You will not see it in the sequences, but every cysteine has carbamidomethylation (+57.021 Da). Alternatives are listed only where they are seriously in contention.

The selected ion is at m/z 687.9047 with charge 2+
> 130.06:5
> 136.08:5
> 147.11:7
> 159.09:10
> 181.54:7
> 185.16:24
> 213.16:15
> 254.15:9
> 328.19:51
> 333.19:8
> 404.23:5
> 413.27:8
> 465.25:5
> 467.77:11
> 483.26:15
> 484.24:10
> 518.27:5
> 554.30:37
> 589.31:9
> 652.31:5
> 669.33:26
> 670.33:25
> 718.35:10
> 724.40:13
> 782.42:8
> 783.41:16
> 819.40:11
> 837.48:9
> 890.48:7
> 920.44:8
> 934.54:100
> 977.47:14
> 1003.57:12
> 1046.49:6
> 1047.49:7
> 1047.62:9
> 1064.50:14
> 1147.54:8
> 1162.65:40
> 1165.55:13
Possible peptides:
1) LVDLPLGLPFYK | confident
Formula: C69H107N13O16 | Theoretical neutral mass: 1373.7959 Da | Share of listed intensity explained: 53% | Bonds covered: 7 of 11 | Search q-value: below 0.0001 | Protein match: E3 ubiquitin-protein ligase TRIP12 (TRIP12, Q14669) | Organism: Homo sapiens | Precursor neutral mass: 1373.795 Da
Assigned peaks: 136.08: imm Y, 147.11: y1, 185.16: a2, 213.16: b2, 328.19: b3, 467.77: y8 2+, 554.30: y4, 724.40: y6, 837.48: y7, 934.54: y8, 1047.62: y9, 1162.65: y10

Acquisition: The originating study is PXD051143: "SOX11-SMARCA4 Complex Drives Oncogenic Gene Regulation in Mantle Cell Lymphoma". The material is from Homo sapiens. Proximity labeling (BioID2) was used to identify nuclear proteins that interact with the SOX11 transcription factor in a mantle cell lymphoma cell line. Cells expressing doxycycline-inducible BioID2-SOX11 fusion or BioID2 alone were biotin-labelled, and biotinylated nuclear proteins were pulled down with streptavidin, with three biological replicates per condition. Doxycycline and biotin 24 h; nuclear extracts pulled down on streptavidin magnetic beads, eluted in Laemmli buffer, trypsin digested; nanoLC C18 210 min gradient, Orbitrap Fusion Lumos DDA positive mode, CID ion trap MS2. The peptides result from digestion with trypsin. MS instrument: Orbitrap Fusion Lumos | fragmentation: HCD.